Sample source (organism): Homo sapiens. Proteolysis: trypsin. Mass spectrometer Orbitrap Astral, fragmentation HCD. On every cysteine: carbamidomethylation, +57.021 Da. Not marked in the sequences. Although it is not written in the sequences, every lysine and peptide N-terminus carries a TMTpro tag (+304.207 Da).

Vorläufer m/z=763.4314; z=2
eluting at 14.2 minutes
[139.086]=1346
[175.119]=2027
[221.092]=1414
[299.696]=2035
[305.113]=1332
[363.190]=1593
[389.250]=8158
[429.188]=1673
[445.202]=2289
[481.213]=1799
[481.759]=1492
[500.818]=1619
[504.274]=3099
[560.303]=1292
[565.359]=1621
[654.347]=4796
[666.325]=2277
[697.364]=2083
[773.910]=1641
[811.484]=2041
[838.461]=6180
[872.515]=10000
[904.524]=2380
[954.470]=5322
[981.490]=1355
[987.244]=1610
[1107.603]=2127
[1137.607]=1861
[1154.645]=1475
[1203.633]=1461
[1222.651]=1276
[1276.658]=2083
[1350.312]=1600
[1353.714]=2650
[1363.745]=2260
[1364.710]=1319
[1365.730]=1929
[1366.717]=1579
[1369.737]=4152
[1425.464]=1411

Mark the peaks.
y1 +R at 175.119, y3 +LT at 389.250, y4 +D at 504.274, y8 at 872.515, b3 +SFD at 654.347, b5 +AL at 838.461, b8 +LAD at 1137.607

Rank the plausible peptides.
SFDALLADLTR
Posterior probability: 0.99

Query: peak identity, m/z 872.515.
m/z 872.515 is labelled y8, which refers to the last 8 residues (ALLADLTR), charge 1+.

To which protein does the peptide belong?
Neuronal migration protein doublecortin (DCX, O43602), residues 79 to 89.